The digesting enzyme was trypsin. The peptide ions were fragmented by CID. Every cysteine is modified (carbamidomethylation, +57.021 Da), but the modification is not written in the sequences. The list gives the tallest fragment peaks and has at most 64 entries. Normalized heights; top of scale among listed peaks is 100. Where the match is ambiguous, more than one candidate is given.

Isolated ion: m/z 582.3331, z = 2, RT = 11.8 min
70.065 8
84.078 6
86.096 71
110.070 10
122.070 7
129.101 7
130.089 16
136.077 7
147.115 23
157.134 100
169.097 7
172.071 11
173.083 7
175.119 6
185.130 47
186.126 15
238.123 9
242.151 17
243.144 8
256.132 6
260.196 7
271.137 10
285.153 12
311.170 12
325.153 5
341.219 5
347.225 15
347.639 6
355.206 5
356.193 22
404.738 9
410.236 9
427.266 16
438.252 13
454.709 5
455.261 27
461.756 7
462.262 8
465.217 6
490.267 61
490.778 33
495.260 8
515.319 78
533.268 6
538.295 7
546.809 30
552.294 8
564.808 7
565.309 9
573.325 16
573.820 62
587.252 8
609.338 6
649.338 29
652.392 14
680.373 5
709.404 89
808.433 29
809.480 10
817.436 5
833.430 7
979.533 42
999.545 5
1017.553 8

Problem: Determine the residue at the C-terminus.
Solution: K, that is, lysine.

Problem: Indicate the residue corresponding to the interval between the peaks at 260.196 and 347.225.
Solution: Observed difference: 87.029. Matching residue: serine (S). Residue mass: 87.032.

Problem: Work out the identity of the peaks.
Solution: 147.12 is y1 | 260.20 is y2 | 347.23 is y3 | 515.32 is y5 | 709.40 is y7 | 355.21 is y7(2+) | 404.74 is y8(2+) | 461.76 is y9(2+) | 979.53 is y10 | 490.27 is y10(2+) | 546.81 is y11(2+) | 185.13 is b2 | 242.15 is b3 | 356.19 is b4 | 455.26 is b5 | 649.34 is b7 | 817.44 is b9 | 1017.55 is b11 | 129.10 is y1-H2O | 538.30 is y11-NH3(2+) | 495.26 is b6-NH3 | 999.55 is b11-H2O | 157.13 is a2 | 427.27 is a5 | 573.33 is precursor-H2O(2+) | 573.82 is precursor-NH3(2+) | 169.10 is internal PA | 172.07 is internal GN | 285.15 is internal LGN | 70.07 is imm. P | 86.10 is imm. L/I | 110.07 is imm. H

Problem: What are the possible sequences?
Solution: ALGNVGHPASIK, 0.99
Likely interfering peptide: SDNRNQGYQATAYVR (3+, m/z 581.61): 175.12 is y1 | 587.25 is b5 | 609.34 is y5 | 680.37 is y6 | 808.43 is y7